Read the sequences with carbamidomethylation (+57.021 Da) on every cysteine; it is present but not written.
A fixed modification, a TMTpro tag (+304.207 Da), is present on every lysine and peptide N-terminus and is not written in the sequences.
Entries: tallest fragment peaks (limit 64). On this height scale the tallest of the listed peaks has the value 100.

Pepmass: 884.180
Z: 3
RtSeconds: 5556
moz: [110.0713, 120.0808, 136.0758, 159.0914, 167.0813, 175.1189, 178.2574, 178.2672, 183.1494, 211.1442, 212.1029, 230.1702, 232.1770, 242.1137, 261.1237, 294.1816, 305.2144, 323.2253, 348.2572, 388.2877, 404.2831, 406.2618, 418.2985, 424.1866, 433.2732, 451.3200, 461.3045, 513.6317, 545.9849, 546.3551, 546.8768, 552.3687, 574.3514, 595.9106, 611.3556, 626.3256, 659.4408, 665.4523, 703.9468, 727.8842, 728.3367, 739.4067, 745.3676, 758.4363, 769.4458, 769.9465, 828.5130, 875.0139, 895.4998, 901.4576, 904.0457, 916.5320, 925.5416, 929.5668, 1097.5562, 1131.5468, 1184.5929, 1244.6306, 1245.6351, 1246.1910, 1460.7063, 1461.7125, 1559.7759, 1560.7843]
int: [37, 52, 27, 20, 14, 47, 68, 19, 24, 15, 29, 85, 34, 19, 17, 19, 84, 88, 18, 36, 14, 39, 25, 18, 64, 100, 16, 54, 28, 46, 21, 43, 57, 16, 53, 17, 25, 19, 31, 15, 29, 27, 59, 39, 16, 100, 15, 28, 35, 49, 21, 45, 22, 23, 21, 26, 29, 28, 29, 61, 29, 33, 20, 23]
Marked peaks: y1 = 175.1189, y5 = 745.3676, y7 = 901.4576, y9 = 1131.5468, y10 = 1244.6306, y12 = 1460.7063, y13 = 1559.7759, b1 = 433.2732, b2 = 546.3551, b3 = 659.4408, b5++ = 595.9106, b7++ = 703.9468, b11++ = 904.0457, y5-NH3 = 728.3367, internal-PYY = 424.1866, imm(F) = 120.0808, imm(Y) = 136.0758, cleaved tag = 305.2144, y10 iso1 = 1245.6351, y12 iso1 = 1461.7125, y13 iso1 = 1560.7843
Possible sequences:
  QILKVSELTEGVPYYFR	99%
Molecular formula: C112[13C]14H198N24[15N]4O33
Monoisotopic mass: 2649.5027 Da
Backbone bonds with an ion: 11 of 16
Residues whose order the peaks leave open: S6-E7, T9-E10, P13-F16

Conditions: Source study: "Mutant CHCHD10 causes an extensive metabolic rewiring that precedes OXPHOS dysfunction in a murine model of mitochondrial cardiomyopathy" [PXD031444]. The biological source of the sample is Mus musculus. Conditions of this sample: material: heart. The protein sample was treated with trypsin for digestion. For these measurements the instrument was Orbitrap Fusion Lumos and fragmentation was done by HCD.